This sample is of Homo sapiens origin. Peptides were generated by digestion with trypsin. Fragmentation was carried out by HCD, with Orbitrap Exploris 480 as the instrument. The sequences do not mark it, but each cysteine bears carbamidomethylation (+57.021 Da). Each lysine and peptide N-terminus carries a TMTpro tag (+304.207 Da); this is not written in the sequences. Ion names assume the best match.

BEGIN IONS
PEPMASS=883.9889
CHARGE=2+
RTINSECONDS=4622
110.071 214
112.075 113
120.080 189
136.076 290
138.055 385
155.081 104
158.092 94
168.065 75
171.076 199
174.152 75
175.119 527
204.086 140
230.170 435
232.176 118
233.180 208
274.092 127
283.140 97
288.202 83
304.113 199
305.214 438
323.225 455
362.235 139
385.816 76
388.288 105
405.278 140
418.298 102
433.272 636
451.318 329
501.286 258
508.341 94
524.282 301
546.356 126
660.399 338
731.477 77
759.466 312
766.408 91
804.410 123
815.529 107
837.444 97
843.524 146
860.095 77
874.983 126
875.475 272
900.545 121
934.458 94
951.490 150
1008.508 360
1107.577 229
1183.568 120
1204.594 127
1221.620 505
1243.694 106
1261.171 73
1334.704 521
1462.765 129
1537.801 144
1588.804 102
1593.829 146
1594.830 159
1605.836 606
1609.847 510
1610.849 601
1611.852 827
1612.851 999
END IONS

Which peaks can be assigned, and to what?
- 175.119: y1 +R
- 524.282: y4 +YVS
- 766.408: y6 +LE
- 837.444: y7 +A
- 951.490: y8 +N
- 1008.508: y9 +G
- 1107.577: y10 +V
- 1221.620: y11 +N
- 1334.704: y12 +I
- 433.272: b1 +Q
- 546.356: b2 +I
- 660.399: b3 +N
- 759.466: b4 +V
- 1243.694: b9
- 158.092: y1-NH3
- 934.458: y8-NH3
- 1204.594: y11-NH3
- 405.278: a1
- 874.983: precursor-H2O^2
- 875.475: precursor-NH3^2
- 136.076: immonium Y
- 305.214: intact tag

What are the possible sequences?
QINVGNALEYVSR
Reliability: secure

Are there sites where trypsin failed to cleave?
Zero missed sites.

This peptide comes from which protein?
Collagen alpha-3(VI) chain (COL6A3, P12111), residues 1309 to 1321.

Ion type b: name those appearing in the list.
b1, b2, b3, b4 and b9.